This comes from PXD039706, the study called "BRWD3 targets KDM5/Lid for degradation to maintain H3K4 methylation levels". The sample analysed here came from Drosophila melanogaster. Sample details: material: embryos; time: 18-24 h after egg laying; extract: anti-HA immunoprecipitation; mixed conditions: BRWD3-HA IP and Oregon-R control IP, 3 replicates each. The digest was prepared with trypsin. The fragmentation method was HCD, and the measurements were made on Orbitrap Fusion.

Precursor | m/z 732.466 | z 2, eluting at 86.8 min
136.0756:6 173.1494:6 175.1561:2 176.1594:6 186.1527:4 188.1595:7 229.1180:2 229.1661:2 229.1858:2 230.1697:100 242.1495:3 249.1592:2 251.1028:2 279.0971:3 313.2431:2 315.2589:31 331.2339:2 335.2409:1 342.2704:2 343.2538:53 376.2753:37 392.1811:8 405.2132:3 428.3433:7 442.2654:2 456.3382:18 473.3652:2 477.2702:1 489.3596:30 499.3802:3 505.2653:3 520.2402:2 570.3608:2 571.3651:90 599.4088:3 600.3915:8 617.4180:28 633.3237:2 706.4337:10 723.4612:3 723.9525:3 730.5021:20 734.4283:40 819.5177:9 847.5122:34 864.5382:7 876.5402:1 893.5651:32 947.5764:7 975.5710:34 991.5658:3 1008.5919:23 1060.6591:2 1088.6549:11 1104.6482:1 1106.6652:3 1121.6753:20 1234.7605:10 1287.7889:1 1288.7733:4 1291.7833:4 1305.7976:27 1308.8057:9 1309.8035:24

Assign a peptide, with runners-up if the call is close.
[TMT6plex]-LIDYLQLK[TMT6plex]
ID confidence: 99%

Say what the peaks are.
230.1697 whole tag; 571.3651 b3; 343.2538 b1; 734.4283 b4; 376.2753 y1; 847.5122 b5; 975.5710 b6; 893.5651 y5; 315.2589 a1; 489.3596 y2; 617.4180 y3; 1008.5919 y6; 730.5021 y4; 1121.6753 y7; 456.3382 b2; 1088.6549 b7; 706.4337 a4; 819.5177 a5; 392.1811 internal IDY; 600.3915 y3-NH3; 947.5764 a6; 428.3433 a2; 136.0756 imm Y; 279.0971 internal DY; 505.2653 internal IDYL; 723.4612 precursor-H2O++; 599.4088 y3-H2O; 723.9525 precursor-NH3++; 242.1495 internal LQ; 991.5658 y6-NH3; 405.2132 internal YLQ; 1060.6591 a7; 520.2402 internal DYLQ; 251.1028 internal DY-CO; 229.1180 internal ID; 1104.6482 y7-NH3; 876.5402 y5-NH3

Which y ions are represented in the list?
y1, y2, y3, y4, y5, y6 and y7.

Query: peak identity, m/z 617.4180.
m/z 617.4180 is identified as y3, representing the last 3 residues (QLK), charge 1+.

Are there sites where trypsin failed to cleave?
It has none.